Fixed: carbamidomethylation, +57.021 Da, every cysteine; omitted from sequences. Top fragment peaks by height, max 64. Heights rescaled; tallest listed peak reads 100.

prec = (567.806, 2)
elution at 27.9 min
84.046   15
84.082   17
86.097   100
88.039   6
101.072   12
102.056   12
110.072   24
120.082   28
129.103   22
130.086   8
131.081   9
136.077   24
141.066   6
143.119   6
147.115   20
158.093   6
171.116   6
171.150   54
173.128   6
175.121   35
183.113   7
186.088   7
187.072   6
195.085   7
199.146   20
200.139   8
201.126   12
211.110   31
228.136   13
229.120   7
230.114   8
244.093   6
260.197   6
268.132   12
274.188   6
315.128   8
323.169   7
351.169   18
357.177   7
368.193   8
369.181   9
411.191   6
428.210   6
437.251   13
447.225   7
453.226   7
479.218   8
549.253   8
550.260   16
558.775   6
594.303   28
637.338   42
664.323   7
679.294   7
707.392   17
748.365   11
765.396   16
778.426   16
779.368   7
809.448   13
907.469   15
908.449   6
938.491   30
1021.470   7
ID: INEAIFSANR (99%)
PTMs: none
Formula: C49H79N15O16
Calculated mass: 1133.5829 Da
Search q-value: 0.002
Taxon: Homo sapiens
Explained peaks:
175.121: y1
447.225: y4
594.303: y5
707.392: y6
778.426: y7
907.469: y8
228.136: b2
357.177: b3
428.210: b4
158.093: y1-NH3
211.110: b2-NH3
411.191: b4-NH3
200.139: a2
84.046: imm E-H2O
86.097: imm L/I
102.056: imm E
120.082: imm F

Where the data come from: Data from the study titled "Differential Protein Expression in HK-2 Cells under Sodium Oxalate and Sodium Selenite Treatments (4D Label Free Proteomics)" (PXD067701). Material from Homo sapiens was analysed. The protease here was trypsin. The instrument in this experiment was Q Exactive; ions were fragmented by HCD.